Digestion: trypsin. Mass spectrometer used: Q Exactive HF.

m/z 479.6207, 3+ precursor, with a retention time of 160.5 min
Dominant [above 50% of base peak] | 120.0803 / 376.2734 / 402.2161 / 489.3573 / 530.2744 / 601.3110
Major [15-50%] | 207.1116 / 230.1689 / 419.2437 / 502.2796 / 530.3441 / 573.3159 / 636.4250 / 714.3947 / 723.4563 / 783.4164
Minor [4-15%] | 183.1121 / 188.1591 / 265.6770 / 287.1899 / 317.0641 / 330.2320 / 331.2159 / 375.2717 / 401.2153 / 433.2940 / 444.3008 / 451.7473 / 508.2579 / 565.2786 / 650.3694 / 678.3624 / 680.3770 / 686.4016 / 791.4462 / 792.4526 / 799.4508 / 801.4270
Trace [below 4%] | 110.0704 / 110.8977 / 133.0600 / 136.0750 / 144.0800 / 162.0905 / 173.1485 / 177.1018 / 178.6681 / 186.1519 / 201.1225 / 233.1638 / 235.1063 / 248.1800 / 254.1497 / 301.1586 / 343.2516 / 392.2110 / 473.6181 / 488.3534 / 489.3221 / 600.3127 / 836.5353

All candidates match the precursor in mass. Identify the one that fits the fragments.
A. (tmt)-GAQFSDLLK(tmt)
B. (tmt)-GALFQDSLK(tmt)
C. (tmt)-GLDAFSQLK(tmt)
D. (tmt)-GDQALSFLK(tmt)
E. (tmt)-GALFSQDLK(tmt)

Answer: D

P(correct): 99%
Fragment matches: F immonium 120.0803; internal LS-H2O 183.1121; internal LS 201.1225; internal SF-CO 207.1116; intact tag 230.1689; internal SF 235.1063; b1 287.1899; y1 376.2734; b2 402.2161; precursor-H2O(3+) 473.6181; y2 489.3573; a3 502.2796; b3 530.2744; a4 573.3159; b4 601.3110; y3 636.4250; a5 686.4016; b5 714.3947; y4 723.4563; b6-H2O 783.4164; b6 801.4270; y5 836.5353
Looks chimeric with: (tmt)-YDGIILPGK(tmt)/3 at m/z 478.63, with y2 433.2940; b2 508.2579; y3 530.3441; b3 565.2786; b4 678.3624; b5 791.4462